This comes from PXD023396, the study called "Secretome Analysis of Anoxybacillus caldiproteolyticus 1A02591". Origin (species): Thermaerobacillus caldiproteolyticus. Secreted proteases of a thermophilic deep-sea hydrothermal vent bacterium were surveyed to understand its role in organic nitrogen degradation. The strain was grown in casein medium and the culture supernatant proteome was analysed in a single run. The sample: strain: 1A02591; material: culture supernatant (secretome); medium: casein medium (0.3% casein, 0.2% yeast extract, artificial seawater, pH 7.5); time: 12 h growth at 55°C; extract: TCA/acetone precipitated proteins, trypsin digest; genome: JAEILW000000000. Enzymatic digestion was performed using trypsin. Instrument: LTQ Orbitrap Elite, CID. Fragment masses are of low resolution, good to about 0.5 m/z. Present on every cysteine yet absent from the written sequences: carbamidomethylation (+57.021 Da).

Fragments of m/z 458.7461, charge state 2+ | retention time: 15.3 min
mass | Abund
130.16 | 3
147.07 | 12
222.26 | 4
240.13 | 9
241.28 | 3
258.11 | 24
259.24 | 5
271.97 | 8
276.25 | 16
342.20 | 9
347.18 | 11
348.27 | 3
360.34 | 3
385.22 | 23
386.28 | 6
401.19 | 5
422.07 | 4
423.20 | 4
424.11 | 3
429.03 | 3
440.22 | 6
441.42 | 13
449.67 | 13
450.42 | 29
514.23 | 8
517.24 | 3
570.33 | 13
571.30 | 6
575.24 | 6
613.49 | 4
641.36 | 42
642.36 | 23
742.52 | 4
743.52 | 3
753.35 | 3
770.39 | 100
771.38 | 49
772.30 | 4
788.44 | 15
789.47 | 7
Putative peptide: ANRDLAEK
Estimated confidence: confident
Modifications: none; Chemical formula: C37H65N13O14; Calculated mass: 915.4774 Da; Bond coverage: 4 of 7; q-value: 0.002; Source protein: 1-pyrroline-5-carboxylate dehydrogenase (rocA, A0A7V9ZA40); Protein positions: 70-77; Neutral mass: 915.478 Da
Labelled peaks: [(147.07, "y1"), (276.25, "y2"), (347.18, "y3"), (575.24, "y5"), (342.20, "b3"), (570.33, "b5"), (641.36, "b6"), (770.39, "b7"), (130.16, "y1-NH3"), (258.11, "y2-H2O"), (440.22, "b4-NH3"), (753.35, "b7-NH3"), (449.67, "precursor-H2O++"), (571.30, "b5 isotope"), (642.36, "b6 isotope"), (771.38, "b7 isotope")]